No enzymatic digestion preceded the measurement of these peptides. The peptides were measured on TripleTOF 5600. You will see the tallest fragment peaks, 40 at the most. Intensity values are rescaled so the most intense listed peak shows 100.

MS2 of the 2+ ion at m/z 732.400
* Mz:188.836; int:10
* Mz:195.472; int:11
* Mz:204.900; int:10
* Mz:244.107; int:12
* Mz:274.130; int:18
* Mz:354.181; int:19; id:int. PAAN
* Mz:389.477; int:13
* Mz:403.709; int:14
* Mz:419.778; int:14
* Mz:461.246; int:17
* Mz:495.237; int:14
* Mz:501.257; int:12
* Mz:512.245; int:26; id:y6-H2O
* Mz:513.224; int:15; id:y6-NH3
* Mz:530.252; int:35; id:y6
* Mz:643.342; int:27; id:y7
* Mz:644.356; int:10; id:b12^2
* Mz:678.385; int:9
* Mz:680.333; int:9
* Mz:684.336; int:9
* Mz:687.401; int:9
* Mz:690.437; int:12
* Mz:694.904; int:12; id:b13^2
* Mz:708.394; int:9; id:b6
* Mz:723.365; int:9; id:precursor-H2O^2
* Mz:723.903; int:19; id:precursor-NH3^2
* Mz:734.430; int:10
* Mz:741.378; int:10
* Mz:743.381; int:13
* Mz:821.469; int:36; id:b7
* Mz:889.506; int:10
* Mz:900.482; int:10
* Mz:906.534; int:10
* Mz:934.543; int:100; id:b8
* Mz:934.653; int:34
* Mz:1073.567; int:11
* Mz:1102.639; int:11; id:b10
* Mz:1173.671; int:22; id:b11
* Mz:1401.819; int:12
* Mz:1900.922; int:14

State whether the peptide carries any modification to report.
None.

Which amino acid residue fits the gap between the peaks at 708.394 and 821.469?
For a gap of 113.075, the match is leucine or isoleucine (L/I), with residue mass 113.084.

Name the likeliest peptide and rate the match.
DVLDKHLIPAANTG [99%]

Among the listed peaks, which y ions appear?
y6 and y7.

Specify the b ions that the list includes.
b6, b7, b8, b10, b11, b12 and b13.